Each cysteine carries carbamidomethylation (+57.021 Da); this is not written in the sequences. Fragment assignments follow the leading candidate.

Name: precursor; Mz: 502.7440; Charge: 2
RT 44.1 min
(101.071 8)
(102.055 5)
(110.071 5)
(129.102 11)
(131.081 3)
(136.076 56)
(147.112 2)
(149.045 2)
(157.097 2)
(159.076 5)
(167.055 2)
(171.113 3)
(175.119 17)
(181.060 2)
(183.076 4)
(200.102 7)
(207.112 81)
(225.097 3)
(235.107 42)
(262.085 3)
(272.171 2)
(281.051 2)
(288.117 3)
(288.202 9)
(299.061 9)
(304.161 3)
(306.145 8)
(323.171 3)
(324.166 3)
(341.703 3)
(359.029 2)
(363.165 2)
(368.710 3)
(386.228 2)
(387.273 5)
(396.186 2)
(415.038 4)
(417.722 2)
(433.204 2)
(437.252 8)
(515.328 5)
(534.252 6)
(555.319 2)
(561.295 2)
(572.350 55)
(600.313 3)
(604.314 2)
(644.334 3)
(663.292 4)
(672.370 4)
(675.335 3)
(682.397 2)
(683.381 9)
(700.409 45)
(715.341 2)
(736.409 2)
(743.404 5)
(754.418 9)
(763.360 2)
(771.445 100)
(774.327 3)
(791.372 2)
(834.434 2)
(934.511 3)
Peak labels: y1 +R (175.12), y2 +P (272.17), y6 (672.37), y7 +A (743.40), b2 +NM[Oxidation] (262.09), E immonium (102.06)
Top hit: NM[Oxidation]ASELAPR (90%)
Modifications: oxidation on M2
Error: -2.2 ppm
Explained intensity: 6%
Bond coverage: 4 of 8
Order not shown by the fragments: N1-M2, S4-A7
Probable second peptide in the scan: HSVLYDQETEER, charge 3, m/z 502.57; its peaks: b2 (225.10), y2 (304.16), b3 (324.17), y3 (433.20), b4 (437.25), y4 (534.25), b5 (600.31), y5 (663.29), b6 (715.34)

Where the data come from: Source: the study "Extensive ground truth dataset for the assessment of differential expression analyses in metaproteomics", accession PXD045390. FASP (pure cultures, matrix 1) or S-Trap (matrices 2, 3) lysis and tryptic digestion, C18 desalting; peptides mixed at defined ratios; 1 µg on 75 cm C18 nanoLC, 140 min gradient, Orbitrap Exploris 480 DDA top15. The proteins had been digested by trypsin. Fragmentation: HCD; instrument: Orbitrap Exploris 480.